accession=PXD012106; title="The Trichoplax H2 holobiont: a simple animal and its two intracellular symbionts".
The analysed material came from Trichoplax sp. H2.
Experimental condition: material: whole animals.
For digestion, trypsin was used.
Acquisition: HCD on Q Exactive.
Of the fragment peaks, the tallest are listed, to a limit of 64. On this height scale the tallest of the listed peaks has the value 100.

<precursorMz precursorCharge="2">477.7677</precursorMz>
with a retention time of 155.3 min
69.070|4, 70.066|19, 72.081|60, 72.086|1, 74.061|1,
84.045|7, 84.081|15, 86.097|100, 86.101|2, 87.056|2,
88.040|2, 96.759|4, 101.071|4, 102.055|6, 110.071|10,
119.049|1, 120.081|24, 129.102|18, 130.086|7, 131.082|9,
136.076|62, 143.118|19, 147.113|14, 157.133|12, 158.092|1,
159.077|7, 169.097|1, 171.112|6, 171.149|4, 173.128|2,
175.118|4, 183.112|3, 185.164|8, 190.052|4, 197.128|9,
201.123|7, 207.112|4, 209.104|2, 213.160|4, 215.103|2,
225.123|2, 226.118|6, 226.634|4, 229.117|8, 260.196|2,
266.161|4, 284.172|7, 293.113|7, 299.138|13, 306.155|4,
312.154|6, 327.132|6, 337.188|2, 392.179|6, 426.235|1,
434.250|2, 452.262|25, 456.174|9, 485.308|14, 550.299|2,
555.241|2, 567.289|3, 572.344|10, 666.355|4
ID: [Gln->pyro-Glu]-QLSASPQLK
Posterior probability: 0.99
Modifications: cyclisation to pyroglutamate on the N-terminus
Formula: C42H71N11O14
Precursor error: +2.8 ppm
Share of listed intensity explained: 37%
Protein match: Uncharacterized protein (TRIADDRAFT_56846, B3RWR1)
Neutral mass: 953.521 Da
Order not fixed by the main ion series: Q1-L2, P6-Q7
Fragment ions: 86.097 Imm-L/I; 70.066 Imm-P; 129.102 y1-H2O+; 84.081 Imm-K-NH3; 485.308 y4+; 147.113 y1+; 572.344 y5+; 197.128 a2+; 130.086 y1-NH3+; 84.045 a1+; 312.154 b3+; 101.071 Imm-Q; 207.112 b2-H2O+; 225.123 b2+; 260.196 y2+; 426.235 internal SPQL
Likely interfering peptide: YYEVIVVDPAHK, charge 3, m/z 478.25; its peaks: 284.172 y2+; 327.132 b2+; 452.262 y4+; 456.174 b3+; 555.241 b4+; 567.289 y5+; 666.355 y6+